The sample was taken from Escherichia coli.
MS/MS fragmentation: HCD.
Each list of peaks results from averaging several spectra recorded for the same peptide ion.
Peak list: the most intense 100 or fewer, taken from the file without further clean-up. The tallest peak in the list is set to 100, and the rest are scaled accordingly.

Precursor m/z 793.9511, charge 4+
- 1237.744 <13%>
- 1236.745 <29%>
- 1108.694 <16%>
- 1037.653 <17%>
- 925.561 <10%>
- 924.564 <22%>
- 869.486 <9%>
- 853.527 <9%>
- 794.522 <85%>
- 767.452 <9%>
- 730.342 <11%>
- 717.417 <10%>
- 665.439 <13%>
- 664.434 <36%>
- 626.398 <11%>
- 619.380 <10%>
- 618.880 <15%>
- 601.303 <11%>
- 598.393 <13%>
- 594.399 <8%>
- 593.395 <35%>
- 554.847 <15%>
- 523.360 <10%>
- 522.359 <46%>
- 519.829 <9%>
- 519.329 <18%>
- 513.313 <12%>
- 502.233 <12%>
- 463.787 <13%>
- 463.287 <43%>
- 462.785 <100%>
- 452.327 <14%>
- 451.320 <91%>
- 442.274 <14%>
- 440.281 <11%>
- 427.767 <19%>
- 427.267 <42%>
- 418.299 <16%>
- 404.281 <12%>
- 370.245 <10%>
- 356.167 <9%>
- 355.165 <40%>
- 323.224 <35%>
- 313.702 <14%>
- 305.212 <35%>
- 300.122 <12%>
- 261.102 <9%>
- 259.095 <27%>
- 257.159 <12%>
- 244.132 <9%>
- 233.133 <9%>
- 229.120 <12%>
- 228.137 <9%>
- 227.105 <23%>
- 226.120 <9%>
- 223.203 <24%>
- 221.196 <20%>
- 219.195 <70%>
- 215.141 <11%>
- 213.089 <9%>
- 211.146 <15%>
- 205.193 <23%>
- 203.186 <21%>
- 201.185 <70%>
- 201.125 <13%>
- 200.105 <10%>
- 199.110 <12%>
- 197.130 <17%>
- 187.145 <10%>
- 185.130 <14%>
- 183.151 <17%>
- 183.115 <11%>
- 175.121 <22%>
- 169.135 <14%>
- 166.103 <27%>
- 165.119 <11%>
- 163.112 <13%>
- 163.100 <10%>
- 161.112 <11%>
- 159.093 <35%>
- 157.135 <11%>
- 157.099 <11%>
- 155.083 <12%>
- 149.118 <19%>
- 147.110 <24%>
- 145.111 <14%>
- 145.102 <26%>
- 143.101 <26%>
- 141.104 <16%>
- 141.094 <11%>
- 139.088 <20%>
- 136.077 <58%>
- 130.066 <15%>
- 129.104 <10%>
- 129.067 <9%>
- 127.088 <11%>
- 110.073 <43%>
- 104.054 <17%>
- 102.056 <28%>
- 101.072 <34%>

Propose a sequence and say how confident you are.
[+304.2054]-HALLNAIAQPEQFVEISETLAAAK[+304.2054] - 99%

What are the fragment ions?
b(6)++ = 462.79 | y(1) = 451.32 | y(2) = 522.36 | b(6)++ M+1 = 463.29 | immonium H = 110.07 | b(5)++ = 427.27 | QPE internal = 355.17 | y(4) = 664.43 | cleaved tag = 305.21 | y(3) = 593.40 | immonium Q = 101.07 | b(9) = 1236.75 | immonium E = 102.06 | b(6) = 924.56 | b(5)++ M+1 = 427.77 | b(7)++ = 519.33 | b(7) = 1037.65 | b(8) = 1108.69 | b(8)++ = 554.85 | b(9)++ = 618.88 | b(3)++ = 313.70 | y(1) M+1 = 452.33 | b(1) = 442.27 | b(9) M+1 = 1237.74 | b(6)++ M+2 = 463.79 | y(4) M+1 = 665.44 | b(2) = 513.31 | b(2)++ = 257.16 | PEQF internal = 502.23 | PEQFVE internal = 730.34 | b(3) = 626.40 | PEQFV internal = 601.30 | b(6) M+1 = 925.56 | b(4)++ = 370.25 | y(2) M+1 = 523.36 | b(9)++ M+1 = 619.38 | QPE internal M+1 = 356.17 | b(5) = 853.53 | b(13)++ = 869.49 | b(7)++ M+1 = 519.83 | y(3) M+1 = 594.40

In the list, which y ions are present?
y1, y2, y3 and y4.